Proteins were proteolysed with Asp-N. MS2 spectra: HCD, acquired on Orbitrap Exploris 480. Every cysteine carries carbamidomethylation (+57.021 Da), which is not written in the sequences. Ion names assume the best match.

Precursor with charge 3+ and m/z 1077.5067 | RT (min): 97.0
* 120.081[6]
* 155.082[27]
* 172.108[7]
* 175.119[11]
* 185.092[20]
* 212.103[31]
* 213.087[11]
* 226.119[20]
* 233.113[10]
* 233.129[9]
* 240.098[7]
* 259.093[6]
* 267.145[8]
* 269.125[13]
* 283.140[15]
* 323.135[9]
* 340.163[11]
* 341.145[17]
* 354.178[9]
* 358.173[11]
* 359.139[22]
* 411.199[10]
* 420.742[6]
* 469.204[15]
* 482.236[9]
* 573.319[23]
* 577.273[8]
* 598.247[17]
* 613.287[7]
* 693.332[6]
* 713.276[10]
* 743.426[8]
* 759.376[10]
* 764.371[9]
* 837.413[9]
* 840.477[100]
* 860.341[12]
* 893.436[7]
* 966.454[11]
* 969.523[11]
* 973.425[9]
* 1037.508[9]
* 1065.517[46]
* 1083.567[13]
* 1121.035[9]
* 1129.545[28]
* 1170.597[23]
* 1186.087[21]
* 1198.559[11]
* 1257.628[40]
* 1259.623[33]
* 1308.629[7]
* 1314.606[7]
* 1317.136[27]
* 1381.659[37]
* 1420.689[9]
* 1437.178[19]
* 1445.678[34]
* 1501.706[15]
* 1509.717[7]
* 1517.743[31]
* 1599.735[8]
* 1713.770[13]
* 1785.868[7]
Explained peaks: {"840.477": "y8+", "1065.517": "y20++", "1257.628": "y12+", "1381.659": "y25++", "1445.678": "y26++", "1259.623": "y23++", "212.103": "NP internal", "1517.743": "y14+", "1129.545": "y21++", "1317.136": "y24++", "155.082": "PG internal", "573.319": "y5+", "1170.597": "y11+", "1186.087": "y22++", "185.092": "a2+", "226.119": "PQ internal", "1437.178": "y26-NH3++", "598.247": "b5+", "341.145": "b3+", "469.204": "b4+", "1083.567": "y10+", "1713.770": "b15+", "269.125": "PGN internal", "860.341": "b7+", "213.087": "b2+", "969.523": "y9+", "175.119": "y1+", "759.376": "y14++", "713.276": "b6+", "1420.689": "y13+", "1121.035": "y21-NH3++", "354.178": "PQQ internal", "973.425": "b8+", "323.135": "b3-H2O+", "743.426": "y7+", "1599.735": "b14+", "1509.717": "y27++", "1314.606": "b11+", "1785.868": "y17+", "893.436": "y17++", "1308.629": "y24-NH3++", "120.081": "F immonium", "420.742": "y8++"}
Sequence: DPQQEDFLQGRMPGNPYSSNEPGIGPLMR - 99%
Molecular formula: C138H212N40O46S2
Mass error: +1.9 ppm
Explained intensity: 79%
Bonds covered: 21 of 28
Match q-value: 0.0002